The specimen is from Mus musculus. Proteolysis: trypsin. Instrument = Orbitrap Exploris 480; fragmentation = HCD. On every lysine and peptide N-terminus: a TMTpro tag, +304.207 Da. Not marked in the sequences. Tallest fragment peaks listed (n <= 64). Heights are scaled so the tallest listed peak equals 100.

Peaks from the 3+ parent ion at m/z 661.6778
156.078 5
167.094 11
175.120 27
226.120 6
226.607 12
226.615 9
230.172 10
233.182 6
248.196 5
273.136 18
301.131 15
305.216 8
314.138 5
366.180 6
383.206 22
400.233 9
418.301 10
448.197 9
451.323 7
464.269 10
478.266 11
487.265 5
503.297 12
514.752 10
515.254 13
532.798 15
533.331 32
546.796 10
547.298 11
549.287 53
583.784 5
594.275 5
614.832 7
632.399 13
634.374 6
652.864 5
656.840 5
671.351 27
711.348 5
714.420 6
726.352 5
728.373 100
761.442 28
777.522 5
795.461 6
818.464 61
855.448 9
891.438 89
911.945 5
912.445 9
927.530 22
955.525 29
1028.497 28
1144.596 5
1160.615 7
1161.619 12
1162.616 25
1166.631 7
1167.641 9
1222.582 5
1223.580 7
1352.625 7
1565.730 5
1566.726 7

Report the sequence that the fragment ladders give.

The precursor, m/z 661.6778 with charge state 3+, has neutral mass 1982.012 Da.

y ladder, read from the C-terminal end, beginning with water plus a proton (19.018):
y1 175.120: +156.102 = R
y3 400.233: +225.113 = a gap that may be P + Q (this step gives no order)
y4 487.265: +87.032 = S
y6 671.351: +184.086 = a gap that may be P + S (this step gives no order)
y7 728.373: +57.022 = G
y8 891.438: +163.065 = Y
y9 1028.497: +137.059 = H
y11 1222.582: +194.085 = a gap that may be G + H (this step gives no order)
y 1565.730: +343.148 = an unresolved gap
Going from the last y ion to the whole peptide (MH+): 417.29 = L/I with the terminal +304.21

From a start of one proton (1.007), the b ions read from the N-terminal end:
b1 418.301: +417.294 = L/I with the terminal +304.21
b2 533.331: +115.030 = D
b3 632.399: +99.068 = V
b4 761.442: +129.043 = E
b5 818.464: +57.022 = G
b6 955.525: +137.061 = H

Reading, N- to C-terminus: LDVEGHHYG[gap 184.086]S[gap 225.113]R (unresolved stretches are given as masses). L = Leu or Ile.

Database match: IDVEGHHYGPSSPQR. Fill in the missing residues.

Gap 184.086 -> PS (184.085)
Gap 225.113 -> PQ (225.111)
The peptide's calculated mass is 1981.993 Da.

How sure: 99%
Peak labels:
- 175.120: y1
- 226.120: internal-PQ
- 273.136: internal-HY-CO
- 301.131: internal-HY
- 305.216: whole tag
- 383.206: y3-NH3
- 400.233: y3
- 418.301: b1
- 478.266: b6^2
- 487.265: y4
- 514.752: y9^2
- 515.254: y9^2 M+1
- 533.331: b2
- 546.796: b7^2
- 547.298: b7^2 M+1
- 632.399: b3
- 656.840: b9^2
- 671.351: y6
- 711.348: y7-NH3
- 728.373: y7
- 761.442: b4
- 818.464: b5
- 891.438: y8
- 927.530: a6
- 955.525: b6
- 1028.497: y9
- 1222.582: y11
- 1223.580: y11 M+1
- 1565.730: y14
- 1566.726: y14 M+1